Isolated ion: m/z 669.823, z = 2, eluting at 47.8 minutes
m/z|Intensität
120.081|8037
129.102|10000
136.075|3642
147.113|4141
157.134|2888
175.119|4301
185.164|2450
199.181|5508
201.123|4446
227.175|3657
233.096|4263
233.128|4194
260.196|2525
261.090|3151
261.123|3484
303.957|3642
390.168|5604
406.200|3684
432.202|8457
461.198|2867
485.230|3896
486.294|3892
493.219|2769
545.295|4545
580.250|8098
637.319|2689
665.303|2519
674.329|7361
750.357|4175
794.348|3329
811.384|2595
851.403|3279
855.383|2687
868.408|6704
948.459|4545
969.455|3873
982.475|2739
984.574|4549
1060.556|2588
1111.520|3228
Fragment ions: 175.119 y(1) | 432.202 y(3) | 674.329 y(5) | 811.384 y(6) | 406.200 y(6)²⁺ | 868.408 y(7) | 969.455 y(8) | 485.230 y(8)²⁺ | 665.303 b(6) | 794.348 b(7)
Peptide matches:
1. C[+39.9949]ILTGHELPC[+57.0215]R | 70%
2. another sequence or form | 30%
Neutral mass: 1337.631 Da

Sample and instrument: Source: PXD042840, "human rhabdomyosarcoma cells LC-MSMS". The sample was sourced from Homo sapiens. Experimental condition: strain: RD cell line; EV-A71 strain H; material: cells; medium: DMEM with 2% FBS; treatment: EV-A71 infection + vehicle (PBS); dose: MOI 0.01; time: 24 h. The proteins were cleaved with trypsin. The peptide ions were fragmented by HCD; the mass spectrometer was Q Exactive HF.